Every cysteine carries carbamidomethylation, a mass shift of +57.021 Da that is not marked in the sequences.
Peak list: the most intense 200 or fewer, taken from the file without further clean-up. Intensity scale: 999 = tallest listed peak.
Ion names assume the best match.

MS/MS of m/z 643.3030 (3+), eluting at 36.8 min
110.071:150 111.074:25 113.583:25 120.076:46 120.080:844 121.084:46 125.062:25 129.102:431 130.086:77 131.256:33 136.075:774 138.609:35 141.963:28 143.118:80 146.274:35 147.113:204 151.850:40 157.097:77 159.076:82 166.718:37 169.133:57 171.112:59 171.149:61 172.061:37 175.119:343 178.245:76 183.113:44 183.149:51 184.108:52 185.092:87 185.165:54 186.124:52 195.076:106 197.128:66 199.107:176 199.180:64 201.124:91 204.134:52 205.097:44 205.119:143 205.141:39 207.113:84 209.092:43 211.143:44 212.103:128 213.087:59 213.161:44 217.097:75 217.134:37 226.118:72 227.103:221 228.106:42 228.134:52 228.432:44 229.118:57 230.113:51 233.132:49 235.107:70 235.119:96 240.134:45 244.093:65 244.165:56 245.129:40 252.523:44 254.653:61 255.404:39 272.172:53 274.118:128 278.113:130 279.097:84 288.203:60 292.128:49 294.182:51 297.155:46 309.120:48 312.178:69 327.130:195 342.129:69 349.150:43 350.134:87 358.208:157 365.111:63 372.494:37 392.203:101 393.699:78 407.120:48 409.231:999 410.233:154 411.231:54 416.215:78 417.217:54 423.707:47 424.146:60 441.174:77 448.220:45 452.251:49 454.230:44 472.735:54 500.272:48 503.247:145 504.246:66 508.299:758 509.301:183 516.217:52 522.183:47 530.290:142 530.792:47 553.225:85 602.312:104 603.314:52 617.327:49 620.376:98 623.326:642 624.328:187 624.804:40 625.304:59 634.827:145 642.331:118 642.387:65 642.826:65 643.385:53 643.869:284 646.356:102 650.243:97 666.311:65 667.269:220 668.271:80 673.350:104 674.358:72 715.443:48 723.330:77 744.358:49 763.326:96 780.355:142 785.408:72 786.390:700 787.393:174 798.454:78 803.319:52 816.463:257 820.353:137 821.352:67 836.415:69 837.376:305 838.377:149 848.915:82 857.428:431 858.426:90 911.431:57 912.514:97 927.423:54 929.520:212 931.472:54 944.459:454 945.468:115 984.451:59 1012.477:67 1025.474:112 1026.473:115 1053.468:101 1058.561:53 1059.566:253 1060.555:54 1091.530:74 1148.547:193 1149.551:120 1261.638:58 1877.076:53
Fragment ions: 110.071 is immonium H | 111.074 is immonium H iso1 | 120.080 is immonium F | 121.084 is immonium F iso1 | 136.075 is immonium Y | 143.118 is LG-CO internal | 159.076 is SA internal | 169.133 is VP-CO internal | 171.112 is LG internal | 175.119 is y1 | 184.108 is a2 | 185.092 is DP-CO internal | 195.076 is b2-NH3 | 197.128 is VP internal | 199.107 is PE-CO internal | 205.097 is GF internal | 205.119 is y3++ | 207.113 is FS-CO internal | 209.092 is PE-H2O internal | 212.103 is b2 | 213.087 is DP internal | 217.097 is FS-H2O internal | 227.103 is PE internal | 228.106 is PE internal iso1 | 235.107 is FS internal | 235.119 is PH internal | 254.653 is y4++ | 274.118 is GFS-H2O internal | 279.097 is YN(deam) internal | 292.128 is GFS internal | 309.120 is b3-NH3 | 312.178 is y2 | 327.130 is PND internal | 342.129 is DPE internal | 350.134 is AYN(deam) internal | 392.203 is y3-NH3 | 393.699 is y6++ | 409.231 is y3 | 410.233 is y3 iso1 | 424.146 is b4-NH3 | 441.174 is b4 | 472.735 is y8++ | 508.299 is y4 | 509.301 is y4 iso1 | 553.225 is PNDPE internal | 623.326 is y5 | 624.328 is y5 iso1 | 650.243 is b6-NH3 | 666.311 is PNDPEL internal | 667.269 is b6 | 668.271 is b6 iso1 | 763.326 is b7-NH3 | 780.355 is b7 | 786.390 is y6 | 787.393 is y6 iso1 | 820.353 is b8-NH3 | 821.352 is b8-NH3 iso1 | 837.376 is b8 | 838.377 is b8 iso1 | 857.428 is y7 | 858.426 is y7 iso1 | 927.423 is y8-NH3 | 944.459 is y8 | 945.468 is y8 iso1 | 984.451 is b9 | 1053.468 is b10-H2O | 1091.530 is y9 | 1148.547 is y10 | 1149.551 is y10 iso1 | 1261.638 is y11
Likeliest peptide: NPNDPELGFSAYN(deam)VPHR
Reliability: near certain, 98%
Next best: none
Chemical formula: C85H122N24O28
Calculated monoisotopic mass: 1926.8860 Da
Precursor error: +0.6 ppm
Explained intensity: 62%
Bonds covered: 13 of 16

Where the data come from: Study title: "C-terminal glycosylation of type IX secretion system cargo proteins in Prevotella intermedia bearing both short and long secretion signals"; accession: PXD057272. Sample: Prevotella intermedia ATCC 25611 = DSM 20706. enzyme=trypsin. Spectrometer: Orbitrap Fusion Lumos.